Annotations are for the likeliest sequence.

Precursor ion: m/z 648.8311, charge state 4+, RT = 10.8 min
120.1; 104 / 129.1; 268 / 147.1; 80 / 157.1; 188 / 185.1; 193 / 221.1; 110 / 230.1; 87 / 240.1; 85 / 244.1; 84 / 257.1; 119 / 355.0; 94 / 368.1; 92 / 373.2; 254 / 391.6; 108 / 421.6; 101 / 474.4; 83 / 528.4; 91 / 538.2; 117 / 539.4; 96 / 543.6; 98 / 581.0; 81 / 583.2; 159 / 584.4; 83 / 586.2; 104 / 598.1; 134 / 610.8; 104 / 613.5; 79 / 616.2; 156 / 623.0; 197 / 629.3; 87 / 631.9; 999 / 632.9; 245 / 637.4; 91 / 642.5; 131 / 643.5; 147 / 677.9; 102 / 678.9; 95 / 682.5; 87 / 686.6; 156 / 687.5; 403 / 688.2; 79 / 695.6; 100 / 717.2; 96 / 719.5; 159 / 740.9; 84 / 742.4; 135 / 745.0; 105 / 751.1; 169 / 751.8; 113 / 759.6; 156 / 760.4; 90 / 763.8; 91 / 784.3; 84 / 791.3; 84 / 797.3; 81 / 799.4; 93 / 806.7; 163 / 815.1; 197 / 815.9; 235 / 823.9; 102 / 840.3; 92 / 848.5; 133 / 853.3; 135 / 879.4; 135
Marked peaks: 147.1 y1, 373.2 y3, 629.3 y5, 853.3 y7, 631.9 y11(2+), 823.9 y14(2+), 185.1 b2, 616.2 b7, 717.2 b8, 129.1 y1-H2O, 157.1 a2
Possible sequences:
* LAGSGTETTQQQQPAQLHSQKPEK | 99%
Modified residues: none
Calculated mass: 2591.2940 Da
Precursor error: +0.5 ppm
Share of listed intensity explained: 28%
Cleavages seen: 9 of 23
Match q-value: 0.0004
Source protein: Survival of motor neuron-related-splicing factor 30 (Tdrd3, Q9VUH8)
Taxon: Drosophila melanogaster
Precursor neutral mass: 2591.295 Da
Order taken from the database: L1-A2, G3-E7, T9-Q10, P14-L17, H18-S19, Q20-K21, P22-E23

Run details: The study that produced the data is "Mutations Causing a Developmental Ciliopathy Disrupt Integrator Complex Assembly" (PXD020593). The study covers Drosophila melanogaster and Homo sapiens. The digesting enzyme was trypsin. Instrument for these spectra: Orbitrap Fusion. Fragment masses are of low resolution, good to about 0.5 m/z.